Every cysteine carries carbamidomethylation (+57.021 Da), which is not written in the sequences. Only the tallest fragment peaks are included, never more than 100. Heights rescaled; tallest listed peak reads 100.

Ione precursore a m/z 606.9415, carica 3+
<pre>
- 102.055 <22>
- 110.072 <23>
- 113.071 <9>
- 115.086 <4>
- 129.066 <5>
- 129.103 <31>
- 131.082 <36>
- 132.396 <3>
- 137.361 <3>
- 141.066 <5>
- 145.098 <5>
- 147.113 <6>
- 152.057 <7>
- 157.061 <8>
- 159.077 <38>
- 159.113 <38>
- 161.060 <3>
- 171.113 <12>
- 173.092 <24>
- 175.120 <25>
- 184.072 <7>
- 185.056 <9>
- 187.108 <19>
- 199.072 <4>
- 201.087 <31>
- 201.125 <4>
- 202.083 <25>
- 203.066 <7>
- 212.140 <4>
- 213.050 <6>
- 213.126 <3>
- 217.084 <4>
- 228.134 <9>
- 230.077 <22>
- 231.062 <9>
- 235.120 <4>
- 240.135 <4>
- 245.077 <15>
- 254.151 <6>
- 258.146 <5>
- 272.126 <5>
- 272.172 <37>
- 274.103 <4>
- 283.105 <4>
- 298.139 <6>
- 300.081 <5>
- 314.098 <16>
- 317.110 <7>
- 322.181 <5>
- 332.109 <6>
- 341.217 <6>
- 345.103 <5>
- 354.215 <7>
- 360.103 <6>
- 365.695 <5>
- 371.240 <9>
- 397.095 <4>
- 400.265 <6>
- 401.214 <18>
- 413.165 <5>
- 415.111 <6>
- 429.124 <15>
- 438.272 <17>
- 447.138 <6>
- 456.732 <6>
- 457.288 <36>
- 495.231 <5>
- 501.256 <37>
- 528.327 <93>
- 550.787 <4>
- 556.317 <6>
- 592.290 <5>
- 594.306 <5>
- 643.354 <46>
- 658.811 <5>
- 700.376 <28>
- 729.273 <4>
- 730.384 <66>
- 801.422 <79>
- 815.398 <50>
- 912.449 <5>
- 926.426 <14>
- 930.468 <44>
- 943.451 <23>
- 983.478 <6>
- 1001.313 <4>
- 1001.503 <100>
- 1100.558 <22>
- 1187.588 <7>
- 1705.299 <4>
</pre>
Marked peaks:
ion	m/z
y10	1001.503
y5	528.327
y8	801.422
y7	730.384
y6	643.354
y9	930.468
SV-CO internal	159.113
b2	159.077
y10^2	501.256
y2	272.172
a2	131.082
y4	457.288
AE internal	201.087
SN internal	202.083
y1	175.120
AE-CO internal	173.092
E immonium	102.055
ND internal	230.077
y11	1100.558
SV internal	187.108
y8^2	401.214
DES-H2O internal	314.098
DE internal	245.077
VA internal	171.113
SD-H2O internal	185.056
DD internal	231.062
SN-H2O internal	184.072
y12	1187.588
AGKP internal	354.215
SND internal	317.110
SD internal	203.066
y3	400.265
y9-H2O^2	456.732
DDES internal	447.138
y10-H2O	983.478
DES internal	332.109
DDE internal	360.103
y9-H2O	912.449
SVA internal	258.146
AEA internal	272.126
AG internal	129.066
y12^2	594.306
y6^2	322.181
b2-H2O	141.066
NDD internal	345.103
y7^2	365.695
y11^2	550.787
ES-H2O internal	199.072
ASD internal	274.103
ES internal	217.084
SVA-H2O internal	240.135
Peptide: ASNDDESVAEASDAGKPR, 99%
Modified residues: none; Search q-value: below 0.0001; Source protein: RNA binding effector protein Scp160 (NCU03897, V5IM50); Residues: 812-829

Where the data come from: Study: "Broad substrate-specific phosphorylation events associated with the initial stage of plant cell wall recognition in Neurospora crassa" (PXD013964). The sample analysed here came from Neurospora crassa. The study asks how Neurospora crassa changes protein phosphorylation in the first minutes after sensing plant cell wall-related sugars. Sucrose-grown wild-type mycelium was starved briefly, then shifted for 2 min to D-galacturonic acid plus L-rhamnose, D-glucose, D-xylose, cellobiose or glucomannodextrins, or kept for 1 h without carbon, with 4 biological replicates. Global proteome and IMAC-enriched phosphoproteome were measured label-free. The sample: strain: FGSC 2489; genotype: wild type; medium: Vogel's salts, pre-grown on 2% sucrose; treatment: D-galacturonic acid + L-rhamnose; dose: 1 mM each; time: 2 minute. Peptides were generated by digestion with trypsin. The spectra were recorded on Q Exactive.